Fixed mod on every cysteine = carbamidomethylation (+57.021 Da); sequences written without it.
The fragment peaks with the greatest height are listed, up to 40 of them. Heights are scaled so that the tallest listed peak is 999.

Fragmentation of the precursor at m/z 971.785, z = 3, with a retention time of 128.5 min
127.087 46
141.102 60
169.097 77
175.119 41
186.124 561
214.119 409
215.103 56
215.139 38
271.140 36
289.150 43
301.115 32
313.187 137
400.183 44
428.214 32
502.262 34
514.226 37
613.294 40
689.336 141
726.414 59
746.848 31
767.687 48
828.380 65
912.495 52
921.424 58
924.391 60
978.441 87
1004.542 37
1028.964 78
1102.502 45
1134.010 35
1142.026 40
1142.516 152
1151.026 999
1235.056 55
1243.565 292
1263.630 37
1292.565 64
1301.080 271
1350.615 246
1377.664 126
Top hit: NVVDGQPFTNWYDNGSN(deam)QVAFGRGNR, probability 45% / NVVDGQPFTNWYDN(deam)GSNQVAFGRGNR, probability 40% / NVVDGQPFTNWYDNGSNQVAFGRGN(deam)R, probability 5%
The fragments leave the site open.
Interpreted peaks, taking the likeliest candidate:
127.087 46 ?
141.102 60 ?
169.097 77 ?
175.119 41 y1
186.124 561 a2
214.119 409 b2
215.103 56 int VD
215.139 38 ?
271.140 36 ?
289.150 43 ?
301.115 32 int DGQ
313.187 137 b3
400.183 44 int VDGQ
428.214 32 b4
502.262 34 ?
514.226 37 ?
613.294 40 b6
689.336 141 y13++
726.414 59 ?
746.848 31 y14++
767.687 48 ?
828.380 65 y15++
912.495 52 ?
921.424 58 y16++
924.391 60 ?
978.441 87 y17++
1004.542 37 y9
1028.964 78 y18++
1102.502 45 y19++
1134.010 35 ?
1142.026 40 y20-H2O++
1142.516 152 y20-NH3++
1151.026 999 y20++
1235.056 55 y22-NH3++
1243.565 292 y22++
1263.630 37 y12
1292.565 64 y23-NH3++
1301.080 271 y23++
1350.615 246 y24++
1377.664 126 y13

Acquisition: This one is from Homo sapiens. Experimental condition: material: stimulated saliva; extract: LysC and trypsin digest; method: nano-LC C18 reversed phase, Q Exactive HF, top12 DDA HCD. Proteins were cut into peptides with trypsin. Fragmentation technique: HCD.